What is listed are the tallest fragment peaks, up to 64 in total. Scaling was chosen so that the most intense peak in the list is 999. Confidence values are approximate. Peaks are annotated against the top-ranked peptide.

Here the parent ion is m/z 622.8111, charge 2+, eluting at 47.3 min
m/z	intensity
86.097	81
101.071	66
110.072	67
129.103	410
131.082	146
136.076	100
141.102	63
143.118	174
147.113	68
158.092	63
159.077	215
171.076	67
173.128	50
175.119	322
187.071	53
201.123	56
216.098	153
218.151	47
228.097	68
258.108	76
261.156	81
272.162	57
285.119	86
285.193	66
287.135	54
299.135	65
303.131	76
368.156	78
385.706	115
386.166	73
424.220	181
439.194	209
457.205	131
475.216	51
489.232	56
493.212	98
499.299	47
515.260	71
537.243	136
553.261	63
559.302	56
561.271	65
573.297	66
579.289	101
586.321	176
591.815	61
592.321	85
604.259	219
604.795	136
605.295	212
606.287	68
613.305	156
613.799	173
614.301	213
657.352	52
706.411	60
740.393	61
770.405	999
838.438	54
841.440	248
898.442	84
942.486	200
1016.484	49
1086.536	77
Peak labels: 147.11 -> y1; 218.15 -> y2; 586.32 -> y6; 657.35 -> y7; 770.41 -> y8; 385.71 -> y8(2+); 841.44 -> y9; 942.49 -> y10; 515.26 -> y11(2+); 1086.54 -> y12; 579.29 -> y13(2+); 159.08 -> b2; 216.10 -> b3; 303.13 -> b4; 475.22 -> b6; 129.10 -> y1-H2O; 201.12 -> y2-NH3; 272.16 -> y3-NH3; 285.12 -> b4-H2O; 386.17 -> b5-H2O; 457.21 -> b6-H2O; 131.08 -> a2; 613.80 -> precursor-H2O(2+); 614.30 -> precursor-NH3(2+); 553.26 -> internal P[Oxidation]APEAA
Possible sequences: {"SAGSTAP[Oxidation]APEAAAK": "good, 90%"}
Molecular formula: C51H85N15O21
Theoretical neutral mass: 1243.6044 Da
Precursor mass error: +2.6 ppm
Share of listed intensity explained: 52%
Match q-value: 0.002
Observed mass: 1243.608 Da
Stretches of unproven order: P9-A12

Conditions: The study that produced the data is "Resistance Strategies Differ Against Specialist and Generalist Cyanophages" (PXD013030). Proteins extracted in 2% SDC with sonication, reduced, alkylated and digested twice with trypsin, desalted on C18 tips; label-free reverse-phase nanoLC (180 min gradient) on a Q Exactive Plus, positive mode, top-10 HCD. Digestion of the proteins employed trypsin. Note that fragmentation was by HCD.